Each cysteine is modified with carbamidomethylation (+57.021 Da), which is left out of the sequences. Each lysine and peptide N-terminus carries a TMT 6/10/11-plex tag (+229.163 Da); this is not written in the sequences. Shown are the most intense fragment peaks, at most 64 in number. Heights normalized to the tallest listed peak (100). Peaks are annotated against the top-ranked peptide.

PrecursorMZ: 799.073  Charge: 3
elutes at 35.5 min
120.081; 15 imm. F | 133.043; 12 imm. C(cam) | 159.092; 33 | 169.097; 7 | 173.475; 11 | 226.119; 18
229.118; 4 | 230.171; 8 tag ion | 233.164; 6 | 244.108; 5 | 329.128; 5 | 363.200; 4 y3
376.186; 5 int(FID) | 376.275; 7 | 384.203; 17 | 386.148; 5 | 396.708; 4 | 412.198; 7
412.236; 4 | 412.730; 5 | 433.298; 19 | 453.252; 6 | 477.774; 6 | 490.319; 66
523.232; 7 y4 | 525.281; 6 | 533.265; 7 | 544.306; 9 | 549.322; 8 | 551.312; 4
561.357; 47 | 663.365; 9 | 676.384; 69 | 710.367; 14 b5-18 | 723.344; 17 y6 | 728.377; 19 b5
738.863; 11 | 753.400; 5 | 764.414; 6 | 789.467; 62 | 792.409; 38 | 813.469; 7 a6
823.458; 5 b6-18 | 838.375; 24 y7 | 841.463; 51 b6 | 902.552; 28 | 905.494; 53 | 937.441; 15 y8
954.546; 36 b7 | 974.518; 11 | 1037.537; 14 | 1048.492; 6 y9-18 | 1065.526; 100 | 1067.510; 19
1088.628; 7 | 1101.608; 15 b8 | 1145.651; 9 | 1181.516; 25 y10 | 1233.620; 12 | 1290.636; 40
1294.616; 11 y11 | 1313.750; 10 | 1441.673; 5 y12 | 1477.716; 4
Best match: ENAPSIIFIDEVDSLCSTR (prob. 99%)
Modified residues: only the fixed ones; Formula: C100[13C]4H168N25[15N]O36S; Share of listed intensity explained: 27%; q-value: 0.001; Stretches of unproven order: E1-S5, D10-E11, S14-L15, S17-R19

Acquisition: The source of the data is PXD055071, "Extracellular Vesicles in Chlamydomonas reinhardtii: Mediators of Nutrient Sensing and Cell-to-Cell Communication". Organism(s): Chlamydomonas reinhardtii. Peptides were generated by digestion with trypsin. Measured on Orbitrap Fusion (HCD).